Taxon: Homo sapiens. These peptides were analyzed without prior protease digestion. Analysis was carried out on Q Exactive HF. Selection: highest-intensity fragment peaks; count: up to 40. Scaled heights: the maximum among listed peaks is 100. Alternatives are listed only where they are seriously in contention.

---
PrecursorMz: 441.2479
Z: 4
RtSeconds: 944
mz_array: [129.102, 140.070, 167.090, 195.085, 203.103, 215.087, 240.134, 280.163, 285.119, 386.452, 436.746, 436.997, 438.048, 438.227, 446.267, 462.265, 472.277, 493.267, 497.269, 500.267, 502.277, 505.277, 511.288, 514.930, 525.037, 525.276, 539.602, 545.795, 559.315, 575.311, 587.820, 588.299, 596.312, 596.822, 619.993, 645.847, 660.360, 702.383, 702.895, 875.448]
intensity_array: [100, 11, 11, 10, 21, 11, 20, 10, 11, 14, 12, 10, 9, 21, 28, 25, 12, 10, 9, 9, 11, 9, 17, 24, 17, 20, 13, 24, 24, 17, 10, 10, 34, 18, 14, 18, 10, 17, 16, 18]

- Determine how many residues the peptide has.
  Peptide length = 16 residues.

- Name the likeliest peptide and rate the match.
  TEKLVTSKGDKELRTG - 0.99

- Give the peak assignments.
  y(3)++ = 167.090; a(2)+ = 203.103; p-H2O++++ = 436.746; p-NH3++++ = 436.997; y(8)++ = 438.227; y(4)+ = 446.267; b(4)+ = 472.277; y(9)-H2O++ = 493.267; y(9)++ = 502.277; y(14)+++ = 511.288; y(10)++ = 545.795; y(5)+ = 575.311; y(11)++ = 596.312; y(11)++ isotope = 596.822; y(12)++ = 645.847; y(13)++ = 702.383; y(13)++ isotope = 702.895; y(8)+ = 875.448

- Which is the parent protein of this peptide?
  Fibrinogen alpha chain (FGA, P02671), residues 430 to 445.